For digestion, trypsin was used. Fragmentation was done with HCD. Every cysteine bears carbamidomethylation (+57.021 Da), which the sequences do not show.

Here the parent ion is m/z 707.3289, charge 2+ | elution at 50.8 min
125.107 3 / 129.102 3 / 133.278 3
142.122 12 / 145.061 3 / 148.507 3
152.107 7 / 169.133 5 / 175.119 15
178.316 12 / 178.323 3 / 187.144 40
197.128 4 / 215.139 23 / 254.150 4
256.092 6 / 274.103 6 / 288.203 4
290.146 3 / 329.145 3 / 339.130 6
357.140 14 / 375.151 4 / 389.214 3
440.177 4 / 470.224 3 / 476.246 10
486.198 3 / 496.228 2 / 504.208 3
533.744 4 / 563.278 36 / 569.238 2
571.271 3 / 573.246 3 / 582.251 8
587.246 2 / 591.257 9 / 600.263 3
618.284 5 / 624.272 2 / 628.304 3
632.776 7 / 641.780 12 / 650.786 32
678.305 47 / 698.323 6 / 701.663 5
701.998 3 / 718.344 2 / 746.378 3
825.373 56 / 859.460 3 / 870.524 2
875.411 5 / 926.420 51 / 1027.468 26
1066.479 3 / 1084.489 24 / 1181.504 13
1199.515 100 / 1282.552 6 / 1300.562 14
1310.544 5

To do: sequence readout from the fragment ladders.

A neutral mass of 1412.643 Da follows from the precursor at m/z 707.3289 with charge 2+.

y ions: C-terminus first, starting mass water plus a proton (19.018):
y1 175.119: +156.101 = R
y2 290.146: +115.027 = D
y3 389.214: +99.068 = V
y4 476.246: +87.032 = S
y5 563.278: +87.032 = S
y6 678.305: +115.027 = D
y7 825.373: +147.068 = F
y8 926.420: +101.047 = T
y9 1027.468: +101.048 = T
y10 1084.489: +57.021 = G
y11 1199.515: +115.026 = D
y12 1300.562: +101.047 = T
Subtracting the last y ion from MH+: 113.09 = L/I

Record: peptide LTDGTTFDSSVDR, matched; mass 1412.642 Da, calculated. Caveat: nothing in these steps tells L from I.

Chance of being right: 0.99
Explained peaks: y(1) = 175.119, a(2) = 187.144, b(2)-H2O = 197.128, b(2) = 215.139, int(TDG-H2O) = 256.092, int(TDG) = 274.103, y(2) = 290.146, int(TDGT) = 375.151, y(3) = 389.214, b(5)-H2O = 470.224, y(4) = 476.246, y(10)-H2O²⁺ = 533.744, y(5) = 563.278, b(6)-H2O = 571.271, y(11)-H2O²⁺ = 591.257, y(11)²⁺ = 600.263, y(12)-H2O²⁺ = 641.780, y(12)²⁺ = 650.786, y(6) = 678.305, p-H2O²⁺ = 698.323, b(7)-H2O = 718.344, y(7) = 825.373, y(8) = 926.420, y(9) = 1027.468, y(10)-H2O = 1066.479, y(10) = 1084.489, y(11)-H2O = 1181.504, y(11) = 1199.515, y(12)-H2O = 1282.552, y(12) = 1300.562